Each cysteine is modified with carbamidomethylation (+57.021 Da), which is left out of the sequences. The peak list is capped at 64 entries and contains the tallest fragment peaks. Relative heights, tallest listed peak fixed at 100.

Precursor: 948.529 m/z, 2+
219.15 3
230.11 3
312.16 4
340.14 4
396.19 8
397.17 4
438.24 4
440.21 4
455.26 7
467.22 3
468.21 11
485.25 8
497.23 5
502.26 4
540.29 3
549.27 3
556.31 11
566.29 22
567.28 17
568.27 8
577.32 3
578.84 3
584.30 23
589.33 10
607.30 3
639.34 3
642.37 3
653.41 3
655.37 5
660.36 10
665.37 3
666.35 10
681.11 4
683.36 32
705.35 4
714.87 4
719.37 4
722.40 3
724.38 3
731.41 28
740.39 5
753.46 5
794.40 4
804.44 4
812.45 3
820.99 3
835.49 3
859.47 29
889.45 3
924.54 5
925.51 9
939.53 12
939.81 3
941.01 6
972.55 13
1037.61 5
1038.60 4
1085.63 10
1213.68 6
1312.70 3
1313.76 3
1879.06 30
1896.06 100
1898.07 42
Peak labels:
  589.33 y6
  660.36 y7 +A
  731.41 y8 +A
  859.47 y10 +GA
  972.55 y11 +L
  1085.63 y12 +L
  578.84 y13(2+) +A
  1213.68 y14 +G
  584.30 b6
  683.36 b7 +V
  740.39 b8 +G
  1037.61 b11 +ALL
  396.19 b4-H2O
  397.17 b4-NH3
  467.22 b5-H2O
  468.21 b5-NH3
  566.29 b6-H2O
  567.28 b6-NH3
  665.37 b7-H2O
  666.35 b7-NH3
  722.40 b8-H2O
  794.40 b9-NH3
  230.11 a2
  556.31 a6
  655.37 a7
  939.53 parent-H2O(2+)
  1896.06 parent
Hits:
1. QEVGAVVGALLGAAAGSNLAK (confidence 0.90)
Cleavages seen: 9 of 20 | Protein's organism: Caulobacter vibrioides | Precursor neutral mass: 1895.043 Da

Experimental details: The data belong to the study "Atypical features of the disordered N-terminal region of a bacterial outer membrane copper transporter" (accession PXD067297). Sample from Caulobacter vibrioides NA1000. Protein cleavage by trypsin. Mass spectrometer: timsTOF Pro.